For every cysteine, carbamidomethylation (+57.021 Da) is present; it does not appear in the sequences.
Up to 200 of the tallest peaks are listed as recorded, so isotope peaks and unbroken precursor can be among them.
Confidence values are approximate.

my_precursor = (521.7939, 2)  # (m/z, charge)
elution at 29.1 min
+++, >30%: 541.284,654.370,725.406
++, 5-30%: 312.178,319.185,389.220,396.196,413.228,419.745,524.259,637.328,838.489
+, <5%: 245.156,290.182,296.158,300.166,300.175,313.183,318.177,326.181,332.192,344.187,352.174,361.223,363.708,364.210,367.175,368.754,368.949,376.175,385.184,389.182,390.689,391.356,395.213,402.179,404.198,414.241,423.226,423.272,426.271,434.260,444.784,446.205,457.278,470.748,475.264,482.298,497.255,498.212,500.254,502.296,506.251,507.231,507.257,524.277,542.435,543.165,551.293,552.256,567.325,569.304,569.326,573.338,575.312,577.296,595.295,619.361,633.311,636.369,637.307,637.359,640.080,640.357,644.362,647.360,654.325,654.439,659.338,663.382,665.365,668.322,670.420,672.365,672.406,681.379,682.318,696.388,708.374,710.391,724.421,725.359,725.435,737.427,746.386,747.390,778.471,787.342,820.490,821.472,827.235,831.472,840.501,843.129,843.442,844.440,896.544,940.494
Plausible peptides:
#1 GFLALQTHR, very high
PTMs: none
Elemental formula: C47H75N15O12
Monoisotopic mass: 1041.5720 Da
Explained intensity: 63%
Bonds covered: 6 of 8
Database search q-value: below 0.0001
Stretches of unproven order: G1-F2, H8-R9
Annotated peaks:
290.182,a3
300.175,b3-H2O
312.178,y2
313.183,y2 13C
318.177,b3
361.223,a4
367.175,internal QTH
389.220,b4
395.213,y3-H2O
396.196,y3-NH3
413.228,y3
419.745,y7 2+
426.271,internal LALQ
502.296,b5
524.259,y4-NH3
541.284,y4
636.369,y5-H2O
654.370,y5
708.374,y6-NH3
725.406,y6
820.490,y7-H2O
821.472,y7-NH3
838.489,y7

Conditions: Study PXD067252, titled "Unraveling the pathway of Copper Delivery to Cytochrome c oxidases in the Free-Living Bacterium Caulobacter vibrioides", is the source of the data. The sample originates from Caulobacter vibrioides NA1000. Conditions of this sample: strain: NA1000; material: whole cells. Cleaved with trypsin. MS used: timsTOF Pro.